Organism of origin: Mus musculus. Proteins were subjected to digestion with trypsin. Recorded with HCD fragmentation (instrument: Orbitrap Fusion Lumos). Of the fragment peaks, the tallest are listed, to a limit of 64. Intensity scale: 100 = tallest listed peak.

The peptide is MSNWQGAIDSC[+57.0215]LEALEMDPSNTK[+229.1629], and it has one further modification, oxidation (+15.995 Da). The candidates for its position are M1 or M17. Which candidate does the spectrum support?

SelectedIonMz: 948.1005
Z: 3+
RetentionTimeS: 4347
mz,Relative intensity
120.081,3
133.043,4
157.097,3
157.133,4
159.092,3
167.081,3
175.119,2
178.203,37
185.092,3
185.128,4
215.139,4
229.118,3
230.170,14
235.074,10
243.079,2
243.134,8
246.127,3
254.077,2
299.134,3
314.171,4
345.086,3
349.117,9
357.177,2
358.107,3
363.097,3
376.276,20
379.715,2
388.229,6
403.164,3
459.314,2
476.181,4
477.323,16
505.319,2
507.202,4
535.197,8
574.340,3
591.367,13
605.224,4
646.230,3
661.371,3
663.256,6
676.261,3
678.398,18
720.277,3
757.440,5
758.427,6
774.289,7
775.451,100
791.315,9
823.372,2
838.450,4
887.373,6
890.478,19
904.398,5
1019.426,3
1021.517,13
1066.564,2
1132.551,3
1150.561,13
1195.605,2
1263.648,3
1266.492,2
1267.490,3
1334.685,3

The site of modification is M1; the peptide is M[+15.9949]SNWQGAIDSC[+57.0215]LEALEMDPSNTK[+229.1629]. On the basis of b2+ at 235.074, y7+ at 1021.517 and y8+ at 1150.561, the site that fits is M1, not M17.

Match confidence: 99%
Labelled peaks: [(775.451, "y5+"), (376.276, "y1+"), (890.478, "y6+"), (678.398, "y4+"), (477.323, "y2+"), (230.170, "cleaved tag"), (1021.517, "y7+"), (1150.561, "y8+"), (591.367, "y3+"), (235.074, "b2+"), (349.117, "b3+"), (791.315, "b7+"), (243.134, "int. LE"), (535.197, "b4+"), (774.289, "b7-NH3+"), (758.427, "y5-NH3+"), (388.229, "y5++"), (887.373, "b8-NH3+"), (663.256, "b5+"), (757.440, "y5-H2O+"), (904.398, "b8+"), (314.171, "int. LEA"), (507.202, "a4+"), (157.133, "int. AI-CO"), (476.181, "int. IDSC[+57.0215]"), (215.139, "int. LE-CO"), (185.128, "int. AI"), (133.043, "imm. C(cam)"), (403.164, "int. C[+57.0215]LE"), (1019.426, "b9+"), (720.277, "b6+"), (1263.648, "y9+"), (157.097, "int. PS-CO"), (661.371, "y4-NH3+"), (185.092, "int. PS"), (345.086, "int. DSC[+57.0215]-H2O"), (229.118, "int. ID"), (1132.551, "y8-H2O+"), (646.230, "b5-NH3+"), (574.340, "y3-NH3+"), (1267.490, "b11+ 13C"), (299.134, "int. PSN"), (167.081, "int. PS-H2O"), (159.092, "imm. W"), (363.097, "int. DSC[+57.0215]"), (1334.685, "y10+"), (357.177, "int. GAID"), (459.314, "y2-H2O+"), (1266.492, "b11+"), (379.715, "y5-NH3++")]